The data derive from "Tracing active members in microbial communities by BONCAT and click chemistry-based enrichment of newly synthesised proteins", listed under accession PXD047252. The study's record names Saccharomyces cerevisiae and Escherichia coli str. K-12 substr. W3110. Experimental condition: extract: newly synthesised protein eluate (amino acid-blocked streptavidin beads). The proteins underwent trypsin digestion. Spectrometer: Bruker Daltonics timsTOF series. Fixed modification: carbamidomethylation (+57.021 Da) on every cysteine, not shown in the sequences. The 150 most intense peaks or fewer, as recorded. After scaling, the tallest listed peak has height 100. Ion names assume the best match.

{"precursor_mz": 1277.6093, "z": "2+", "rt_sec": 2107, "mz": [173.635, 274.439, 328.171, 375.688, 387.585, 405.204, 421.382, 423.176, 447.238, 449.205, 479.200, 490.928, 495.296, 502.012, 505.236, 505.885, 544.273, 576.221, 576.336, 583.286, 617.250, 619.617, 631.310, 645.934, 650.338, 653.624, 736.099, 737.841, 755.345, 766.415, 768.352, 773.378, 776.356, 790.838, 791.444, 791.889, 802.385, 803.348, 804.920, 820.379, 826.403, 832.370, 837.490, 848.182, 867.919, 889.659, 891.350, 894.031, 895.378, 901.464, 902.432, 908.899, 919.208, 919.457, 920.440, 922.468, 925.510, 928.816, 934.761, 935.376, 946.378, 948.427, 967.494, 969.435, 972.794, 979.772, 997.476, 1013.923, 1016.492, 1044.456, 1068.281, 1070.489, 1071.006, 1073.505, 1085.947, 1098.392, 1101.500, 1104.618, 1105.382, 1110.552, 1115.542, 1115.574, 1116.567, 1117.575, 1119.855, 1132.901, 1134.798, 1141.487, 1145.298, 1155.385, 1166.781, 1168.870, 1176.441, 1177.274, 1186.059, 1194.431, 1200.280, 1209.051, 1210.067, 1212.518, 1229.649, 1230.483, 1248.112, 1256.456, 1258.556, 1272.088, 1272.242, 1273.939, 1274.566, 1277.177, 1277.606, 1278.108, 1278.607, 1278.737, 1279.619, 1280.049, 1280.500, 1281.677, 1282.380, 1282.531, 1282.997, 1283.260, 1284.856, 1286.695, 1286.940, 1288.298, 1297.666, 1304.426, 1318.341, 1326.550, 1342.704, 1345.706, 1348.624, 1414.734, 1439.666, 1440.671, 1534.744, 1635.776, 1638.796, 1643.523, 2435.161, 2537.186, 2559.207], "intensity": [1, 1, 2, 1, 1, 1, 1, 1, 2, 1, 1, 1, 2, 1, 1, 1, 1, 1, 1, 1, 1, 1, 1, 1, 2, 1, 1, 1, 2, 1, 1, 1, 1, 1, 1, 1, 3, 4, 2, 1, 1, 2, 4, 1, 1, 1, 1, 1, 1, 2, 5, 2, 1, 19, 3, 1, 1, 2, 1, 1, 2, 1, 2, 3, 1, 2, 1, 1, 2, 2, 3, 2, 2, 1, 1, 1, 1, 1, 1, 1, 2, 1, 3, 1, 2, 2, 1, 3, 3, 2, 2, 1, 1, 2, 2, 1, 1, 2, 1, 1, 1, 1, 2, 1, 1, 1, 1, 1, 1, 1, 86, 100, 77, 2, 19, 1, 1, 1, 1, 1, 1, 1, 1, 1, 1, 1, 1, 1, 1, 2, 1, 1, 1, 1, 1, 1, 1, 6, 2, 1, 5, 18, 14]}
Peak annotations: 583.286 [y5], 969.435 [y9], 1141.487 [y11 +GD], 1212.518 [y12 +A], 1326.550 [y13 +N], 1439.666 [y14 +L], 1635.776 [y16 +PV], 867.919 [y17²⁺ +V], 1070.489 [y21²⁺], 820.379 [b8], 919.457 [b9 +V], 1016.492 [b10 +P], 1115.574 [b11 +V], 1342.704 [b13 +LN], 2435.161 [b24], 895.378 [y8-NH3], 544.273 [b5-H2O], 631.310 [b6-H2O], 802.385 [b8-H2O], 803.348 [b8-NH3], 902.432 [b9-NH3], 1277.606 [precursor²⁺], 449.205 [int(ATEF)], 495.296 [int(PVLNA)], 1278.108 [precursor²⁺+i], 1278.607 [precursor²⁺+2i], 1440.671 [y14+i]
Likeliest peptide: LATEFSGNVPVLNAGDGSNQHPTQT
Reliability: 90%
Alternative assignments: none in contention
Modifications: none; Monoisotopic mass: 2553.2096 Da; Precursor error: -2.2 ppm; Share of listed intensity explained: 65%; Cleavages seen: 11 of 24; Protein's organism: Escherichia coli